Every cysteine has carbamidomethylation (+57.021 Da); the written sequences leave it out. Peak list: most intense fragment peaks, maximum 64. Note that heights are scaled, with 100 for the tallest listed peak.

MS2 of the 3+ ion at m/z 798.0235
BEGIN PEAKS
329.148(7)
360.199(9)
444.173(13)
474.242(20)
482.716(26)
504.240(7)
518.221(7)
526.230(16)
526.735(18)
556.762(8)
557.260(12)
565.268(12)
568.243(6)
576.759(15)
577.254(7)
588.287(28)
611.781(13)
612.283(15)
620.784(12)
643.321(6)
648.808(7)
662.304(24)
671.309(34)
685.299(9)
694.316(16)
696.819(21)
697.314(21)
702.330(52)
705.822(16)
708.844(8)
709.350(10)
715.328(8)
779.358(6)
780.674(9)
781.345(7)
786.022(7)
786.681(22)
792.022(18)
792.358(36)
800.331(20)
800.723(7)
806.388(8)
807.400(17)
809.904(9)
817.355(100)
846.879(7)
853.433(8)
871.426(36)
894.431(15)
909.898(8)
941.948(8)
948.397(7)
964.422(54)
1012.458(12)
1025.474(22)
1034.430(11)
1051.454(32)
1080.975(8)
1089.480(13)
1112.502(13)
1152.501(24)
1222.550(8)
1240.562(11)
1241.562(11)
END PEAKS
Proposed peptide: DVNDIHLSMSQTSFDNNNQGR
Assignment confidence: very strong
Mods: none | Calculated mass: 2391.0509 Da | Error: -1.0 ppm | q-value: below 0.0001 | Order taken from the database: D1-V2, G20-R21
Explained peaks: y3 = 360.20; y4 = 474.24; y5 = 588.29; y6 = 702.33; y7 = 817.36; y8 = 964.42; y8++ = 482.72; y9 = 1051.45; y9++ = 526.23; y10 = 1152.50; y10++ = 576.76; y19++ = 1089.48; b3 = 329.15; b4 = 444.17; b5 = 557.26; b6 = 694.32; b7 = 807.40; b8 = 894.43; b9 = 1025.47; b10 = 1112.50; b10++ = 556.76; b11 = 1240.56; b11++ = 620.78; b12++ = 671.31; b19++ = 1080.98; y6-NH3 = 685.30; y7-NH3 = 800.33; y9-NH3 = 1034.43; y10-NH3++ = 568.24; y16-NH3++ = 909.90; b9-H2O++ = 504.24; b11-H2O = 1222.55; b11-H2O++ = 611.78; b12-H2O++ = 662.30; b13-H2O++ = 705.82; b14-H2O++ = 779.36; parent-H2O+++ = 792.02; parent-NH3+++ = 792.36; y9++ isotope = 526.74; b11-H2O++ isotope = 612.28; b11 isotope = 1241.56

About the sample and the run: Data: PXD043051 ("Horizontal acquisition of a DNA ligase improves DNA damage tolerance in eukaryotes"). This sample is of Adineta vaga origin. Recorded for this sample: material: whole animal soluble protein extract. Digestion enzyme: trypsin. Measurements were performed with timsTOF Pro as the instrument.